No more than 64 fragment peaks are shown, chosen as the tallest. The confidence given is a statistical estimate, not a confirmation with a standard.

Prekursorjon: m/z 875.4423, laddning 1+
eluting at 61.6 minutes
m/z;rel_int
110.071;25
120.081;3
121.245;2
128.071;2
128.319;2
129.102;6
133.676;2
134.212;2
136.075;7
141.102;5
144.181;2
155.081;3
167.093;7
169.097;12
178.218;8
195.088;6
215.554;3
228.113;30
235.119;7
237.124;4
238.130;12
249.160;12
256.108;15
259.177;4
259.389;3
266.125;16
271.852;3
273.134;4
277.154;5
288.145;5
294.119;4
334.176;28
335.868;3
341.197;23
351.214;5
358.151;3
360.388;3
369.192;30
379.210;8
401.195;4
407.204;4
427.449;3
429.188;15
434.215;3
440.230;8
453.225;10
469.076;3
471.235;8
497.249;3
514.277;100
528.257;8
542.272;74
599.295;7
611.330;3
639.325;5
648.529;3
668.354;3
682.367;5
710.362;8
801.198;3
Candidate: YIAGHPAF [99%]
PTMs: none | Molecular formula: C43H58N10O10 | Monoisotopic mass: 874.4337 Da | Share of listed intensity explained: 56% | Species: Homo sapiens | Observed mass: 874.435 Da | Residues whose order the peaks leave open: Y1-I2
Fragment matches: {"514.277": "a5", "542.272": "b5", "334.176": "y3", "110.071": "imm H", "266.125": "internal AGH", "249.160": "a2", "453.225": "y4-H2O", "471.235": "y4", "528.257": "y5", "710.362": "b7", "379.210": "internal IAGH", "599.295": "y6", "136.075": "imm Y", "277.154": "b2", "639.325": "b6", "682.367": "a7", "237.124": "y2", "611.330": "a6", "120.081": "imm F"}

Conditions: The sample material stems from Homo sapiens. Sample conditions: extract: HLA-I bound peptides (immunoprecipitation). Protease treatment was omitted before the peptides were measured. Fragmentation by HCD; spectra measured on Orbitrap Fusion Lumos.